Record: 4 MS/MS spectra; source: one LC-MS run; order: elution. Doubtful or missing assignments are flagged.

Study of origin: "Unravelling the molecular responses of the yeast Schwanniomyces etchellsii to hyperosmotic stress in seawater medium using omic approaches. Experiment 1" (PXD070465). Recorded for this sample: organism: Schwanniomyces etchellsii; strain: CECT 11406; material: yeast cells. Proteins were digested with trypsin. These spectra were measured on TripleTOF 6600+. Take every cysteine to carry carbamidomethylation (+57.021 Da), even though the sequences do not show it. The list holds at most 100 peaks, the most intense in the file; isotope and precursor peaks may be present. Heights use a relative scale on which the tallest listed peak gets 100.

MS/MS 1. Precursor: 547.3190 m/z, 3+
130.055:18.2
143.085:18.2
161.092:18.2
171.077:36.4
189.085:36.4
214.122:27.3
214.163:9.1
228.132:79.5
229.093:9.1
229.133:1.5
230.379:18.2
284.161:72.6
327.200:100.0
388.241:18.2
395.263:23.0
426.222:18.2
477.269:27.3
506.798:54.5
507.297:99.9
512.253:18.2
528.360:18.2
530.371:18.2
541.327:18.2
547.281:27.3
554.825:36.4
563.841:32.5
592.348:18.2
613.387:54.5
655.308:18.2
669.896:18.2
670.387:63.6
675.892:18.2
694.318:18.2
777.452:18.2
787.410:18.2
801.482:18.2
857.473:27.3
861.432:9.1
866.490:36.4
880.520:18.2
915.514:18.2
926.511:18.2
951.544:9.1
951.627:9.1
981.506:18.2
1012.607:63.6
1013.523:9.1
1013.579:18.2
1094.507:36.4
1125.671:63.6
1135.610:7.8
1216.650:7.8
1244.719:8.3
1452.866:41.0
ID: STLNVIPNNGTLLKR
ID confidence: 0.90
Calculated monoisotopic mass: 1638.9417 Da
Explained peaks: 327.200 = internal-LNV, 284.161 = b3-H2O, 1012.607 = y9, 1125.671 = y10, 506.798 = y9++, 171.077 = b2-H2O, 189.085 = b2, 554.825 = y10-NH3++, 161.092 = a2, 541.327 = prec-H2O+++, 669.896 = y12++, 801.482 = y7

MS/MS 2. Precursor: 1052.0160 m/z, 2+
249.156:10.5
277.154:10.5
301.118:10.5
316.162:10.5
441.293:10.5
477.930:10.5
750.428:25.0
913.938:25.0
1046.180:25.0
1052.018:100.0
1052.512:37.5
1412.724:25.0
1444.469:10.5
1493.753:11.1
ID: YINEGNSSGAVNFPEVHLR
ID confidence: 0.60
Close rivals: other - 0.40
Explained peaks: 1052.018 = prec++, 1052.512 = prec++ isotope, 750.428 = y6, 913.938 = y17++, 1412.724 = y13, 249.156 = a2, 277.154 = b2

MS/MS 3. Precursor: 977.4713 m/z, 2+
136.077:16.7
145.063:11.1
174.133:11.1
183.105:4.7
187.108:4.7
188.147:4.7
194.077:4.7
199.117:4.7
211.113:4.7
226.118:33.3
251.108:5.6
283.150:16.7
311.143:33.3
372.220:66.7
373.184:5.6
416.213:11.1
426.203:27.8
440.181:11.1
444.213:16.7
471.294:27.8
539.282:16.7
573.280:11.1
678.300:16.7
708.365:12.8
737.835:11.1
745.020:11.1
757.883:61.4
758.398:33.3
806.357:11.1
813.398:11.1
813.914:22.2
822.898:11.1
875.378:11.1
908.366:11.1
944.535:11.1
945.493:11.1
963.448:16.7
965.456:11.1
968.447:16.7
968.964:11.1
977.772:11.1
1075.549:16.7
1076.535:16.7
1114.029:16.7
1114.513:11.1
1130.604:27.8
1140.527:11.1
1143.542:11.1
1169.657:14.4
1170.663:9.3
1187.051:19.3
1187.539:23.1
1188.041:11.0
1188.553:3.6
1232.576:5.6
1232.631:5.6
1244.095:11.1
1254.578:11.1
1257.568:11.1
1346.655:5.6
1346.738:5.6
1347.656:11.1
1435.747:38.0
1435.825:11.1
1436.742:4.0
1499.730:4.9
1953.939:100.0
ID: YFEPTWWDETKVPQK
ID confidence: 0.90
Calculated monoisotopic mass: 1952.9309 Da
Explained peaks: 1953.939 = prec, 372.220 = y3, 757.883 = y12++, 311.143 = b2, 471.294 = y4, 1130.604 = y9, 136.077 = imm. Y, 440.181 = b3, 806.357 = b6-H2O, 813.398 = y13-H2O++, 968.964 = prec-NH3++

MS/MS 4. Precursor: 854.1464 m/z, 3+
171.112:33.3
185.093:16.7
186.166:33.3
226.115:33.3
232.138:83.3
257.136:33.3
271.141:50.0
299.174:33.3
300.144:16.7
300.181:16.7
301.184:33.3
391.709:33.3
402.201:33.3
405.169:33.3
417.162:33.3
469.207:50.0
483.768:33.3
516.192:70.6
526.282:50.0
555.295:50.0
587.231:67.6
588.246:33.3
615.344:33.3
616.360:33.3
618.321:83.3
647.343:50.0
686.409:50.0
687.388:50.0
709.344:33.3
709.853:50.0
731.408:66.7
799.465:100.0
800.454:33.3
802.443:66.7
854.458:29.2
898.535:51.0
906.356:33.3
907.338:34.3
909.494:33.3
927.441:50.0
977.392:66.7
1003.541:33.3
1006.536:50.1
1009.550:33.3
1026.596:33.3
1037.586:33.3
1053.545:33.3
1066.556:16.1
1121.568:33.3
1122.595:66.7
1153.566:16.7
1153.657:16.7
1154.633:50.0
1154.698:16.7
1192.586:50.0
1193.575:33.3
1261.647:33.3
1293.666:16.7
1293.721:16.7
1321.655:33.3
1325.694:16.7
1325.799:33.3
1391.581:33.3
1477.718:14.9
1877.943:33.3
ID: QQALQVNIAAAQGLQQVLASNLGPK
ID confidence: 0.90
Calculated monoisotopic mass: 2559.4133 Da
Explained peaks: 799.465 = y8, 898.535 = y9, 1154.633 = y11, 299.174 = y6-H2O++, 301.184 = y3, 615.344 = y6, 1009.550 = y10-NH3, 1026.596 = y10, 1037.586 = b10, 1293.666 = b13